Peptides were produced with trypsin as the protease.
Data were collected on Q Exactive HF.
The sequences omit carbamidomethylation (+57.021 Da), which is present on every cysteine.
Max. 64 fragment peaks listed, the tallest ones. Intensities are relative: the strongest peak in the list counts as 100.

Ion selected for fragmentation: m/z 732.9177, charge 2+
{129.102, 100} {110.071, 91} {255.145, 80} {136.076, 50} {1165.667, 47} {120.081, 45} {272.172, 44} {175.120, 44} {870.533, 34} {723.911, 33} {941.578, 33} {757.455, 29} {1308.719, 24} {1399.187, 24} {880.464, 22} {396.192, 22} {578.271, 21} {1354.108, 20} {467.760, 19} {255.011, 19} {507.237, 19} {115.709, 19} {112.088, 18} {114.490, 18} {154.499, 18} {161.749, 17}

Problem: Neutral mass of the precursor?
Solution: The calculation (m/z − 1.00728) × 2 returns 1463.821 Da.

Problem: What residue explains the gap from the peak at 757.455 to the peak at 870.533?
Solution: A difference of 113.078 is observed; it matches leucine or isoleucine (L/I), residue mass 113.084.

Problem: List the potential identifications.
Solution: [-17.0265]-QQRQALATISLPR, 99%

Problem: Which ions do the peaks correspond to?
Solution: 255.145: y(2)-17; 272.172: y(2); 175.120: y(1); 870.533: y(8); 723.911: precursor-18^2; 941.578: y(9); 757.455: y(7); 880.464: b(8); 578.271: b(5)-17; 507.237: b(4)-17; 112.088: imm(R-17)

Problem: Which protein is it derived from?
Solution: Myeloperoxidase (Mpo, A0A0G2K1A2, Rattus norvegicus), residues 664 to 676.

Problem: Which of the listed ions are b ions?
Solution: b8.